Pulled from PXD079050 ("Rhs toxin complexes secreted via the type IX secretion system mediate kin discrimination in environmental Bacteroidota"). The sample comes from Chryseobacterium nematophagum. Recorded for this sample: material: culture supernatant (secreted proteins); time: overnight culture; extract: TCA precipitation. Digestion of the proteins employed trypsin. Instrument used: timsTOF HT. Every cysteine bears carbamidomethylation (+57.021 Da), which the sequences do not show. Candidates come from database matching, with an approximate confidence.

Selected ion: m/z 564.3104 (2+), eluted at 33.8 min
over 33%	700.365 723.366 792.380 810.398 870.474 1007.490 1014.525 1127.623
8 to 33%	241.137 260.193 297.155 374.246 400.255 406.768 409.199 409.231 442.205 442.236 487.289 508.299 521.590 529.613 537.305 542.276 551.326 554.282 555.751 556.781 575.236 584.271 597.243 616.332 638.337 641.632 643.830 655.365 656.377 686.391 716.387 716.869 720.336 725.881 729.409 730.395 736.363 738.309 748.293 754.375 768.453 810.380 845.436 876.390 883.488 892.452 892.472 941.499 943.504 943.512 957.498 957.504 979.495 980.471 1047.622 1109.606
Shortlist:
#1 IGSGIYYLNK | 0.99
Mods: none
Formula: C53H82N12O15
Theoretical neutral mass: 1126.6023 Da
Precursor mass error: +3.5 ppm
Matched intensity: 27%
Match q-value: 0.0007
Precursor neutral mass: 1126.606 Da
Order taken from the database: G4-I5, L8-K10
Explained peaks: y3 374.25; y4 537.31; y5 700.37; y7 870.47; y8 957.50; y9 1014.53; b7 754.38; b4-H2O 297.16; b7-H2O 736.36